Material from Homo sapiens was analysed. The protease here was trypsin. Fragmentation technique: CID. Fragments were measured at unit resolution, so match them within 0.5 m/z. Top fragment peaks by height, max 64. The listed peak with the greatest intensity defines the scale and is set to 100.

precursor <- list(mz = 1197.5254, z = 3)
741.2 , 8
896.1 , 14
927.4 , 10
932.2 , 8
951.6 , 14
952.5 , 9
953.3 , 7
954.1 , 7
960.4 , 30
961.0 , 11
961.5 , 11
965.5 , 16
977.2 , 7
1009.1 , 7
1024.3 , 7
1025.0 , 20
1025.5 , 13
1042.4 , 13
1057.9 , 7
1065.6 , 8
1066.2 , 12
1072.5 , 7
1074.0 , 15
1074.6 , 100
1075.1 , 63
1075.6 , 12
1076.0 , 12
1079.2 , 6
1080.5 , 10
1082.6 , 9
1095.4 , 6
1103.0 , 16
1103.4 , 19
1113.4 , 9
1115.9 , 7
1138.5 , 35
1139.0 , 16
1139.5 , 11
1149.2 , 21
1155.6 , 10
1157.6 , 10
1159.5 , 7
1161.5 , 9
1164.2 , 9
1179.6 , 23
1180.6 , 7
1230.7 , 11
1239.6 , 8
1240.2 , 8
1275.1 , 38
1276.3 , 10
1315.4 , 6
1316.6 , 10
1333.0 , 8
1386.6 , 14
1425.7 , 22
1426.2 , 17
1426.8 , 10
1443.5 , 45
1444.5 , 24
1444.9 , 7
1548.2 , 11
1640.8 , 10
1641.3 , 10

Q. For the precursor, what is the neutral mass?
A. The value is 3589.554 Da, the product of (m/z − 1.00728) and 3.

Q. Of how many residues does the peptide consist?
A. A total of 27 residues.

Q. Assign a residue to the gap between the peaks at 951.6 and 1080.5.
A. Peak-to-peak difference 128.9; matches glutamate (E), residue mass 129.0.

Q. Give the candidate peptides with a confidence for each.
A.
#1 (+304.21)-EDM(+15.99)AALEK(+304.21)DYEEVGADSADGEDEGEEY | very strong, 99%

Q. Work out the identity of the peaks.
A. b13 2+ = 1074.6, y14 = 1443.5, b18 2+ = 1275.1, b15 2+ = 1138.5, y14 isotope = 1444.5, b21 2+ = 1425.7, b12 2+ = 1025.0, b14 2+ = 1103.4, y13 = 1386.6, b6 = 951.6, b10 2+ = 896.1, y9 = 1042.4, b17-H2O 2+ = 1230.7, b23 2+ = 1548.2, b7 = 1080.5, b25 2+ = 1640.8, y8 = 927.4, b6 isotope = 952.5, y10 = 1113.4, y6 = 741.2, b19 2+ = 1333.0, b13-H2O 2+ = 1065.6, b17 2+ = 1239.6, y9-H2O = 1024.3, y12 = 1315.4, y10-H2O = 1095.4

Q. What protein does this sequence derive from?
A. Tubulin alpha-1C chain (TUBA1C, Q9BQE3), residues 423 to 449.

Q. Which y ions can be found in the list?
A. y6, y8, y9, y10, y12, y13 and y14.

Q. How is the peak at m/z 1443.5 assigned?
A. At m/z 1443.5 the ion is y14, which denotes the last 14 residues (GADSADGEDEGEEY), charge 1+.